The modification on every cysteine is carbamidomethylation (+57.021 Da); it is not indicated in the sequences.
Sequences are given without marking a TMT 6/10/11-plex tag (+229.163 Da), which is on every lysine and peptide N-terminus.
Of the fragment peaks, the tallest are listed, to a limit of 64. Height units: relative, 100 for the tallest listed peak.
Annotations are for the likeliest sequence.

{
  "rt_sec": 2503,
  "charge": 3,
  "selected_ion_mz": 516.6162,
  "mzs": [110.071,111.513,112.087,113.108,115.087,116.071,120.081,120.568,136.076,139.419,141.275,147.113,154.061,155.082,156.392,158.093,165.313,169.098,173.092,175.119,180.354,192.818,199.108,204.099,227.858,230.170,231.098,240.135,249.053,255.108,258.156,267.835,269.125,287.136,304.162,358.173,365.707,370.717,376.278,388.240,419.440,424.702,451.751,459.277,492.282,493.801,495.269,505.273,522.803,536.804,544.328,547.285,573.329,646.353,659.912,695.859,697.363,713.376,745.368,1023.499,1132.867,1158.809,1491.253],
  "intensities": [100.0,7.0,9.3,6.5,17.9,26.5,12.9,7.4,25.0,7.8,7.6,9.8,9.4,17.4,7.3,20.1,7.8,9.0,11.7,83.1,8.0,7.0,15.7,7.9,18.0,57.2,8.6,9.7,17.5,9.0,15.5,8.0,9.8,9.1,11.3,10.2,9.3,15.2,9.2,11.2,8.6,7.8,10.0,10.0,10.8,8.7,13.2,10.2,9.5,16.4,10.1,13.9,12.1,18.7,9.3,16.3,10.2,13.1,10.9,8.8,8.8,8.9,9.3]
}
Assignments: {"y1": 175.119, "tag ion": 230.170, "y1-NH3": 158.093, "y6": 646.353, "b9^2": 536.804, "y5": 547.285, "b5-NH3": 713.376, "y2": 304.162, "b2": 388.240, "b8-H2O^2": 492.282, "y3-NH3": 358.173, "b7^2": 451.751, "b3": 459.277, "b5^2": 365.707, "Imm-R-NH3": 112.087, "y2-NH3": 287.136}
Candidate peptides: {"ASARDTAVATAER": 0.99}
Mods: only the fixed ones
Precursor mass error: +0.1 ppm
Explained intensity: 34%
Bond coverage: 8 of 12
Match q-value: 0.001
From protein: MICOS complex subunit Mic60 (Mitofilin, P91928)
Neutral mass: 1546.827 Da

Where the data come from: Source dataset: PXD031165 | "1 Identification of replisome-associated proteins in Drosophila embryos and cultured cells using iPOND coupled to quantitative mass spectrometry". Sample organism: Drosophila melanogaster. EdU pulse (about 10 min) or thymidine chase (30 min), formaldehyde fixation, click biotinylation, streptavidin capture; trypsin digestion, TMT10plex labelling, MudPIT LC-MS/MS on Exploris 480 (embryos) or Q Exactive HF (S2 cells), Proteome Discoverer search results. Sample details: extract: iPOND streptavidin pull-down of EdU-labelled nascent chromatin; multiplexed conditions: EdU pulse and thymidine chase replicates. Proteins were proteolysed with trypsin. MS/MS fragmentation: HCD.